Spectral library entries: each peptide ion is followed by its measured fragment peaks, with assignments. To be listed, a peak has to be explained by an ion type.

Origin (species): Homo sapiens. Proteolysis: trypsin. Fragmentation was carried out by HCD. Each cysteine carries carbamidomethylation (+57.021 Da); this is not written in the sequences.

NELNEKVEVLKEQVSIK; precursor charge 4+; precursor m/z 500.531
102.055;19 = immonium E
129.102;79 = y(1)-H2O
130.086;26 = y(1)-NH3
147.112;35 = y(1)
215.138;8 = y(4)-NH3++
216.098;39 = a(2)
226.082;9 = b(2)-H2O
244.092;28 = b(2)
347.228;12 = y(3)
416.249;11 = y(7)++
472.792;23 = y(8)++
522.324;11 = y(9)++
548.314;72 = y(14)+++
574.356;7 = y(5)
577.841;10 = y(10)-H2O++
586.012;7 = y(15)+++
636.378;24 = y(11)++
700.424;24 = y(12)++
703.394;30 = y(6)
813.456;100 = y(14)-NH3++
831.488;23 = y(7)
Estimated probability: 0.99